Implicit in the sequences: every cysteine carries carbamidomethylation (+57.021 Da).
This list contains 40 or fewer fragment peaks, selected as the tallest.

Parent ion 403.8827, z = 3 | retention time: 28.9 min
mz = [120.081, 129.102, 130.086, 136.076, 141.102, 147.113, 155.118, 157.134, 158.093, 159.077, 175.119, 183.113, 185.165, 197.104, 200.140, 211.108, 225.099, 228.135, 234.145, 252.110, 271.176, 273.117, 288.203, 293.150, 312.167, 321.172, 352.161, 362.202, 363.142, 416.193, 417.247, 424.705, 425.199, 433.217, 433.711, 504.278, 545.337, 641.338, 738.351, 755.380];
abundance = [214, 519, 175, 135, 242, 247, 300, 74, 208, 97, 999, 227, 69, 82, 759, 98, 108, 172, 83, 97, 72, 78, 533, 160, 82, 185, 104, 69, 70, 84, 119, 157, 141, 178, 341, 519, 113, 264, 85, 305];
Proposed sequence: NIVQNHSELR (confidence 99%)
Mods: none
Elemental formula: C50H84N18O17
Monoisotopic mass: 1208.6262 Da
Organism: Treponema denticola
Observed mass: 1208.626 Da
Residues the ladder does not order: N1-I2, V3-Q4
Identified fragments: {"y1 +R": 175.119, "y2 +L": 288.203, "y3 +E": 417.247, "y4 +S": 504.278, "y5 +H": 641.338, "y5^2": 321.172, "y6 +N": 755.380, "b2 +NI": 228.135, "y1-NH3": 158.093, "y2-NH3": 271.176, "y5-H2O^2": 312.167, "y6-NH3": 738.351, "y7-H2O^2": 433.217, "y7-NH3^2": 433.711, "b2-NH3": 211.108, "a2": 200.140, "internal-HS-CO": 197.104, "internal-HS": 225.099, "internal-NH": 252.110}

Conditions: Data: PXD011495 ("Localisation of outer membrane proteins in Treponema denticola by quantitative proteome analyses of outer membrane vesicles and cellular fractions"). Organism(s): Treponema denticola ATCC 35405. Sample conditions: strain: ATCC 35405. Protein cleavage by trypsin. Setup: Q Exactive, HCD.